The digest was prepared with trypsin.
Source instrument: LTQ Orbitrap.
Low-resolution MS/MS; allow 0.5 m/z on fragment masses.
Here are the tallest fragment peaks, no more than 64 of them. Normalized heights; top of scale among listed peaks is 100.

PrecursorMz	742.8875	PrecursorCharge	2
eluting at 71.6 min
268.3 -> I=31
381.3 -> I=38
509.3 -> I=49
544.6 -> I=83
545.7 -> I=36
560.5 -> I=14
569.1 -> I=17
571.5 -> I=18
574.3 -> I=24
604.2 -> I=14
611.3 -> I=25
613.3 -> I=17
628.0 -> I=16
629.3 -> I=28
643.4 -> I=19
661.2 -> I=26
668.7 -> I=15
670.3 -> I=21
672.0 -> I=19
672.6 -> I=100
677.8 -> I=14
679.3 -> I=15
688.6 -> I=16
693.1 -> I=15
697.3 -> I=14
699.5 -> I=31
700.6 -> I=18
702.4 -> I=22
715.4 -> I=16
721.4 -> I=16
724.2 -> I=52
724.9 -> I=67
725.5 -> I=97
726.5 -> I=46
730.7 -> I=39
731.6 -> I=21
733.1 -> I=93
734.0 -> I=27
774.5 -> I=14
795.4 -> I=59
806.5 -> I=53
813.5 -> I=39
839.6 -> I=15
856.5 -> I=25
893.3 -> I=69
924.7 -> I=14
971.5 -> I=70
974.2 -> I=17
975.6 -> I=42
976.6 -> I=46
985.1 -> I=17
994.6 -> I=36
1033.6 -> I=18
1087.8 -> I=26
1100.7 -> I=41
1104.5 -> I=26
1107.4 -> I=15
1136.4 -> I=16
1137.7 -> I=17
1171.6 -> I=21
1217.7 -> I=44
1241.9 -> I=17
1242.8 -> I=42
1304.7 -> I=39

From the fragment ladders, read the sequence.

A neutral mass of 1483.760 Da follows from the precursor at m/z 742.8875 with charge 2+.

y fragments, read from the C-terminus, starting with one water and one proton (19.018):
y 268.3: +249.3 = a gap of unknown composition
y 381.3: +113.0 = L/I
y 509.3: +128.0 = K/Q
y 672.6: +163.3 = Y
y 856.5: +183.9 = a gap consistent with A + L/I, or P + S
y 971.5: +115.0 = D
y 1100.7: +129.2 = E
y 1171.6: +70.9 = A
y 1242.8: +71.2 = A
MH+ exceeds the last y ion by 242.0, corresponding to a gap consistent with E + L/I, or K/Q + N

For the b series, read from the N-terminus and start from a proton (1.007):
b 629.3: +628.3 = a gap of unknown composition
b 813.5: +184.2 = a gap consistent with A + L/I, or P + S
b 976.6: +163.1 = Y
b 1104.5: +127.9 = K/Q
b 1217.7: +113.2 = L/I
b 1304.7: +87.0 = S
Last b ion to MH+ minus water: 162.1 = a gap of unknown composition

Partial sequence: <242.0>AAED<184.2>Y(K/Q)LS<162.1>. Read L as L or I.

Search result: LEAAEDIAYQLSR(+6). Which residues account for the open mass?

- LE: calculated 242.127, observed 242.0
- IA: calculated 184.121, observed 184.2
- R(+6): calculated 162.121, observed 162.1
Its calculated mass is 1483.761 Da, and the precursor gives 1483.760.

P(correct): 99%
Annotation: y2 at 268.3 | y3 at 381.3 | y4 at 509.3 | y5 at 672.6 | y7 at 856.5 | y8 at 971.5 | y9 at 1100.7 | y10 at 1171.6 | y11 at 1242.8 | b6 at 629.3 | b8 at 813.5 | b9 at 976.6 | b10 at 1104.5 | b11 at 1217.7 | b12 at 1304.7 | y7-NH3 at 839.6 | b6-H2O at 611.3